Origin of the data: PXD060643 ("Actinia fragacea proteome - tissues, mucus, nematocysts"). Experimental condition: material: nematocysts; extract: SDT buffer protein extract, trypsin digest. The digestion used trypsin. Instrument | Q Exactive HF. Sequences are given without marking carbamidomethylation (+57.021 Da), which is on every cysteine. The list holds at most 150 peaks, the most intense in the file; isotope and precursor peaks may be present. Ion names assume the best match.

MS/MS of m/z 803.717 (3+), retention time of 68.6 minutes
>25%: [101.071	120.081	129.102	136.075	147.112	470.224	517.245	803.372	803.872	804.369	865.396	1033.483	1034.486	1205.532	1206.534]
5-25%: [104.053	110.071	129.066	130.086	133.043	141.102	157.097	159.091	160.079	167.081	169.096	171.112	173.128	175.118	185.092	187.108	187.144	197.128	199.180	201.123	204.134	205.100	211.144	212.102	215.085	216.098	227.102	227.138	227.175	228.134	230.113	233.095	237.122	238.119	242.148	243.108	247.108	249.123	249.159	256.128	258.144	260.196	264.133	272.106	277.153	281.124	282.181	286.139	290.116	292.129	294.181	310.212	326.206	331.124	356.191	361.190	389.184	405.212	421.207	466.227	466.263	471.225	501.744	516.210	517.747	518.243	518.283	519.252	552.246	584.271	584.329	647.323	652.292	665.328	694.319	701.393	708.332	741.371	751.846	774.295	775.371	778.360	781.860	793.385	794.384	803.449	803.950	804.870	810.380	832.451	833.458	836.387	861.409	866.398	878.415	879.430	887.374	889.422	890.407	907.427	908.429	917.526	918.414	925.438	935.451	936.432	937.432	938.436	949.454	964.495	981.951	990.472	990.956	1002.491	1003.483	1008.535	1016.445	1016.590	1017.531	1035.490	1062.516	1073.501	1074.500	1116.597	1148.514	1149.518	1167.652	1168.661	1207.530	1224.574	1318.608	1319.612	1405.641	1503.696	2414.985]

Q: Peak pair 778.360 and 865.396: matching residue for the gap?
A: The gap is 87.036, which matches serine (S), residue mass 87.032.

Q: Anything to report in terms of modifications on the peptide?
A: The answer is no.

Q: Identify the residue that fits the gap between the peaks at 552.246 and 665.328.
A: The interval measures 113.082 and matches leucine or isoleucine (L/I), residue mass 113.084.

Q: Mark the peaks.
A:
mz,ion
101.071,imm Q
104.053,imm M
129.102,y1-H2O
130.086,y1-NH3
136.075,imm Y
141.102,int PA-CO
147.112,y1
157.097,int GV
167.081,int PS-H2O
169.096,int PA
171.112,int LG
173.128,int SL-CO
185.092,int PS
201.123,int SL
205.100,a2
212.102,int NP
215.085,b2-H2O
233.095,b2
238.119,int PAS-H2O
242.148,int LQ
243.108,int QN
249.159,int YL-CO
256.128,int PAS
258.144,int TGV
260.196,y2
272.106,b3-H2O
277.153,int YL
286.139,int LGD
290.116,b3
356.191,int LQN
361.190,a4
389.184,b4
405.212,int YLQ
421.207,int TGVY
470.224,int PSLGD
471.225,int PSLGD 13C
516.210,int PASME
517.245,y9++
517.747,y9++ 13C
518.283,y4
519.252,int YLQN
552.246,b5
647.323,y5
665.328,b6
694.319,y13-H2O++
751.846,y14++
775.371,b7-H2O
778.360,y6
793.385,b7
794.384,b7 13C
865.396,y7
866.398,y7 13C
889.422,b8-H2O
890.407,b8-NH3
907.427,b8
908.429,b8 13C
918.414,y8-H2O
936.432,y8
937.432,y8 13C
938.436,y8 13C2
1016.445,y9-NH3
1033.483,y9
1034.486,y9 13C
1035.490,y9 13C2
1073.501,b10-H2O
1074.500,b10-H2O 13C
1148.514,y10
1149.518,y10 13C
1205.532,y11
1206.534,y11 13C
1207.530,y11 13C2
1318.608,y12
1319.612,y12 13C
1405.641,y13

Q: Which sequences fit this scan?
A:
1. MTGVYLQNPSLGDPASMEEELK	almost certain

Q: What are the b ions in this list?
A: b2, b3, b4, b5, b6, b7 and b8.

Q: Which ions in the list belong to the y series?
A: y1, y2, y4, y5, y6, y7, y8, y9, y10, y11, y12, y13 and y14.

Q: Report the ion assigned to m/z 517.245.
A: At m/z 517.245: y9++, corresponding to the last 9 residues (PASMEEELK), charge 2+.

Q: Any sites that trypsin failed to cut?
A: No.